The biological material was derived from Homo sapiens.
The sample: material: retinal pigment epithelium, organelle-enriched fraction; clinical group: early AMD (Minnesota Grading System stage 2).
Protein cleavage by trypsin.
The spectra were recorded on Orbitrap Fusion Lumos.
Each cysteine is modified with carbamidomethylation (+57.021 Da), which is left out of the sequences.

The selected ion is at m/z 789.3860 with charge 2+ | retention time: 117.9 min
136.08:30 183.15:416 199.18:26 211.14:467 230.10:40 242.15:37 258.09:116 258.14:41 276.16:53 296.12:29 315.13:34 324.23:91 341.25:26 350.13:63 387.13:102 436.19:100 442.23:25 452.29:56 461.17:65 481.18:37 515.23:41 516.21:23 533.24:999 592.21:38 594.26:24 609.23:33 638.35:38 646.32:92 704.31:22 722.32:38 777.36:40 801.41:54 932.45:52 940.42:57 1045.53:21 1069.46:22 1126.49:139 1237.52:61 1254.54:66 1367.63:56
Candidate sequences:
* PLIQGEYMIPCEK 0.99
Chemical formula: C70H112N16O21S2 | Calculated mass: 1576.7629 Da | Matched intensity: 91% | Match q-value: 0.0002 | Protein: Cathepsin D (CTSD, P07339) | Organism: Homo sapiens | Measured neutral mass: 1576.757 Da | Cleavage: one end was not made by the enzyme | Order not shown by the fragments: P1-L2, E12-K13
Assigned peaks:
* 136.08 = immonium Y
* 183.15 = a2
* 211.14 = b2
* 230.10 = internal PC-CO
* 242.15 = internal IQ
* 258.09 = internal PC
* 258.14 = y2-H2O
* 276.16 = y2
* 315.13 = internal QGE
* 324.23 = b3
* 350.13 = internal GEY
* 387.13 = internal PCE
* 436.19 = y3
* 452.29 = b4
* 481.18 = internal GEYM
* 515.23 = y4-H2O
* 516.21 = y4-NH3
* 533.24 = y4
* 638.35 = b6
* 646.32 = y5
* 777.36 = y6
* 801.41 = b7
* 932.45 = b8
* 940.42 = y7
* 1045.53 = b9
* 1069.46 = y8
* 1126.49 = y9
* 1237.52 = y10-NH3
* 1254.54 = y10
* 1367.63 = y11